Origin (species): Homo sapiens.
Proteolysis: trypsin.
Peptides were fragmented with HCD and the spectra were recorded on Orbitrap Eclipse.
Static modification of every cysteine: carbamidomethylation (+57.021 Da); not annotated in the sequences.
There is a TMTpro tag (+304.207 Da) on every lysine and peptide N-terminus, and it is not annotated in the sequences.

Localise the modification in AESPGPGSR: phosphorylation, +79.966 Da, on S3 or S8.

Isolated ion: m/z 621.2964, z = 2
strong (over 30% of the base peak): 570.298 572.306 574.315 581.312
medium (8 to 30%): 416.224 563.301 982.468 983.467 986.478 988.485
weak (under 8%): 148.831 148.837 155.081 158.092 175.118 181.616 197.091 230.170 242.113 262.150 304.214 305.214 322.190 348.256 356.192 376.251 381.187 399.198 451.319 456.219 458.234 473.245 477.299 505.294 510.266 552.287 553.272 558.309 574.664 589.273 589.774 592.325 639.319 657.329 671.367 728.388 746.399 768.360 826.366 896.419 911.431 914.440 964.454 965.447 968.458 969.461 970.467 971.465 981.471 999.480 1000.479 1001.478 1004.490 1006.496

The site is S3, and the peptide is written AES(+79.97)PGPGSR. What is seen for y(4) at 416.224, y(6) at 570.298 and b(5) at 826.366 fits S3 and does not fit S8.

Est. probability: 99%
Peak labels: {"internal PG": 155.081, "y(1)-NH3": 158.092, "y(1)": 175.118, "internal PGS": 242.113, "y(2)": 262.150, "tag ion": 305.214, "a(1)": 348.256, "b(1)": 376.251, "y(4)-NH3": 399.198, "y(4)": 416.224, "y(5)-NH3": 456.219, "y(5)": 473.245, "a(2)": 477.299, "b(2)": 505.294, "y(6)-H2O": 552.287, "y(6)-NH3": 553.272, "y(6)": 570.298, "parent-H3PO4²⁺": 572.306, "b(3)-H3PO4": 574.315, "y(7)-H3PO4": 639.319, "b(4)-H3PO4": 671.367, "b(5)-H3PO4": 728.388, "y(8)-H3PO4": 768.360, "b(5)": 826.366}